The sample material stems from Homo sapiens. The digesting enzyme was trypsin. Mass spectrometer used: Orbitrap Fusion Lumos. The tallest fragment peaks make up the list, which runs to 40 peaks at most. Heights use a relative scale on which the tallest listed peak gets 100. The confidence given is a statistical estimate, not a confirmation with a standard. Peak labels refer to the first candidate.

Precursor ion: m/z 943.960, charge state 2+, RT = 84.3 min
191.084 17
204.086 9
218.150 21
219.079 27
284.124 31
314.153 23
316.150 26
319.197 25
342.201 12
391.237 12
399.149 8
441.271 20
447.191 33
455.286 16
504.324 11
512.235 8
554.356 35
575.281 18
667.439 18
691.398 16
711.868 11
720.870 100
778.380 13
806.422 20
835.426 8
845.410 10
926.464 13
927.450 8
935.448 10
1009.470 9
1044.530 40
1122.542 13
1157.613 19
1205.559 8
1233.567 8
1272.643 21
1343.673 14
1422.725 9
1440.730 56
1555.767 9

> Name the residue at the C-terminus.
Lysine, written K.

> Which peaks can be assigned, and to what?
218.150 y2 | 319.197 y3 | 691.398 y7 | 806.422 y8 | 1044.530 y10 | 1157.613 y11 | 1272.643 y12 | 1343.673 y13 | 1440.730 y14 | 720.870 y14^2 | 1555.767 y15 | 778.380 y15^2 | 219.079 b2 | 447.191 b4 | 926.464 y9-NH3 | 1422.725 y14-H2O | 711.868 y14-H2O^2 | 314.153 b3-H2O | 191.084 a2 | 935.448 precursor-NH3^2 | 284.124 int(DPA) | 316.150 int(SLD) | 399.149 int(DPAD)

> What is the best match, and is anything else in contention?
MSLDPADLTHDTTGLTAK
Probability correct: 0.99

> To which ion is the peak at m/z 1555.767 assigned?
The signal at m/z 1555.767 corresponds to y15, namely the last 15 residues (DPADLTHDTTGLTAK), charge 1+.

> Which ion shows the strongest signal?
The signal at m/z 720.870 corresponds to y14^2, namely the last 14 residues (PADLTHDTTGLTAK), charge 2+.

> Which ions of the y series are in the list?
y2, y3, y7, y8, y10, y11, y12, y13, y14 and y15.